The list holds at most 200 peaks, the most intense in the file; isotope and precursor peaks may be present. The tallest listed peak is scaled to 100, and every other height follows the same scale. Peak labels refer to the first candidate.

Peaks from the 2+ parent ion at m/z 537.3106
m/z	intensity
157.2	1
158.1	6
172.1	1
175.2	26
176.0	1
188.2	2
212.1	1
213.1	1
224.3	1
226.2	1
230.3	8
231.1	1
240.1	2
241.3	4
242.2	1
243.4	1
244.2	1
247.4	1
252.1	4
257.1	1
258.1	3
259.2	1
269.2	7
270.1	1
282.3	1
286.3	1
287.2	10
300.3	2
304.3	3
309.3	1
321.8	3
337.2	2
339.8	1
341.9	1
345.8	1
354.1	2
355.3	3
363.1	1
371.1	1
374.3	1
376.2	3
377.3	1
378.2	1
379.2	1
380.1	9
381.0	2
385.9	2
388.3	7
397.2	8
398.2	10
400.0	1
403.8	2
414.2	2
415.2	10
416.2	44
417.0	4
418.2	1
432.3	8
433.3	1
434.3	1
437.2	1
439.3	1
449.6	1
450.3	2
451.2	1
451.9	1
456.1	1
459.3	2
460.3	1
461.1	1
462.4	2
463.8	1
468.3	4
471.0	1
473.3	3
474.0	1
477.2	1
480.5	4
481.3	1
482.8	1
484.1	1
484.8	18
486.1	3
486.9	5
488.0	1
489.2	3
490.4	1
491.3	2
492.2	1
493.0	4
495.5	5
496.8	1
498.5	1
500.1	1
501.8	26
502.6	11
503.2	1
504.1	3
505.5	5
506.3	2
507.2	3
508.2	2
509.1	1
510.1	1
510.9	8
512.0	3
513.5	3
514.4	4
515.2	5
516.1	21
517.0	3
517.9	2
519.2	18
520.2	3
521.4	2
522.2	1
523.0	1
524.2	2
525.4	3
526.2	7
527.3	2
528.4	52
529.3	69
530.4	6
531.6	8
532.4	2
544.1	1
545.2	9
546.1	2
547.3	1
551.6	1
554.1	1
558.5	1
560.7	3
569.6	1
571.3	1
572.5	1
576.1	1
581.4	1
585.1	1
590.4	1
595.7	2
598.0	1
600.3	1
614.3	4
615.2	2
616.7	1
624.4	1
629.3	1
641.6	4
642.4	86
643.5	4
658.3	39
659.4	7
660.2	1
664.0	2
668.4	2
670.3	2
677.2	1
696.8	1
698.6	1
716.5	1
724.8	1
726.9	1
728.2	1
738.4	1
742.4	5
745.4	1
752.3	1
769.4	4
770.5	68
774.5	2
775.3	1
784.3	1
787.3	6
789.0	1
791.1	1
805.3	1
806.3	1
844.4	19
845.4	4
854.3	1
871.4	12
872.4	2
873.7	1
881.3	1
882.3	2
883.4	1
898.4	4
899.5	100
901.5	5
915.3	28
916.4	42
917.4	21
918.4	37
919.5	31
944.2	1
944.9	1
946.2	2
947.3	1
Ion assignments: 175.2 y1, 304.3 y2, 432.3 y3, 545.2 y4, 658.3 y5, 787.3 y6, 287.2 b1, 416.2 b2, 529.3 b3, 642.4 b4, 770.5 b5, 899.5 b6, 158.1 y1-17, 414.2 y3-18, 415.2 y3-17, 769.4 y6-18, 398.2 b2-18, 388.3 a2, 742.4 a5, 528.4 precursor-18^2, 417.0 b2+i, 433.3 y3+i, 530.4 b3+i, 546.1 y4+i, 643.5 b4+i, 659.4 y5+i
Proposed sequence: [TMT6plex]-GELIQER
Posterior probability: 95%
Share of listed intensity explained: 50%
Bonds covered: 6 of 6
Neutral mass: 1072.607 Da
Stretches of unproven order: none

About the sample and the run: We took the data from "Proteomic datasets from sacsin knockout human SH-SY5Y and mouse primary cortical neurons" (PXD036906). Source organism: Mus musculus. Digested with trypsin. Which fragmentation method? CID. Fragment m/z values are accurate only to about 0.5.